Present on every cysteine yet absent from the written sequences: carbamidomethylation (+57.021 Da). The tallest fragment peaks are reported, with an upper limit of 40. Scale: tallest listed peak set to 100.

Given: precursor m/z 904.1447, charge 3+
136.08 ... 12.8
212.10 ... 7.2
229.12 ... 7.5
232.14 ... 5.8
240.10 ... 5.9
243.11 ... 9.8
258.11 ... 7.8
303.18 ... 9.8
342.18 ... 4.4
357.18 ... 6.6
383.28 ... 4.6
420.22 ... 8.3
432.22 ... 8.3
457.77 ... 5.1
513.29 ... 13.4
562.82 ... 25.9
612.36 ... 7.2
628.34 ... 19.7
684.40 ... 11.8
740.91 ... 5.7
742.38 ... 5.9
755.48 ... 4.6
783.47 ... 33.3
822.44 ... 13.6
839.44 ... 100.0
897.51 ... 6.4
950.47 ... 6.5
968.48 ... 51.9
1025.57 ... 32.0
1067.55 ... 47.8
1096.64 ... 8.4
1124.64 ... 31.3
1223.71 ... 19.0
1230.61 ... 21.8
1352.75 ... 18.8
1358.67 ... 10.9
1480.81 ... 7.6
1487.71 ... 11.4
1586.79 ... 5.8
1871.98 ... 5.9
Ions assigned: y_2 232.14; y_3 303.18; y_4 432.22; y_6 628.34; y_7 742.38; y_8 839.44; y_8 2+ 420.22; y_9 968.48; y_10 1067.55; y_11 1230.61; y_12 1358.67; y_13 1487.71; y_14 1586.79; b_3 383.28; b_6 684.40; b_7 783.47; b_9 897.51; b_10 1025.57; b_10 2+ 513.29; b_11 1124.64; b_11 2+ 562.82; b_12 1223.71; b_12 2+ 612.36; b_13 1352.75; b_14 1480.81; b_14 2+ 740.91; b_15 2+ 822.44; b_17 1871.98; y_9-H2O 950.47; a_7 755.48; a_11 1096.64; PN internal 212.10; VE internal 229.12; EQ-H2O internal 240.10; GGQ internal 243.11; EQ internal 258.11; VGGQ internal 342.18; VEQ internal 357.18; imm(Y) 136.08
Candidate: RIITEAVGGQVVEQYVEPNPVEAGR
Estimated probability: 0.99
Calculated monoisotopic mass: 2709.4086 Da
Mass error: +1.4 ppm
Share of listed intensity explained: 99%
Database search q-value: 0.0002
From protein: SMP domain-containing protein (PM24, I1LE41)
Position in protein: 98-122
Order not shown by the fragments: R1-I3, T4-A6, P20-V21, G24-R25

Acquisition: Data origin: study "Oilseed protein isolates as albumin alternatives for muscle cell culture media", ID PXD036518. The study tests bulk oilseed protein isolates from rapeseed, cottonseed and soybean as cheap replacements for recombinant albumin in serum-free media for bovine muscle stem cells. The isolates were characterized by shotgun proteomics to relate their protein composition to their function in culture. Sample details: organism: Glycine max; material: soybean protein isolate; extract: alkaline extraction, acid precipitation, soluble at pH 7.2, ultrafiltration 3 kDa. Cleaved with trypsin. Instrument: Orbitrap Exploris 480; fragmentation: HCD.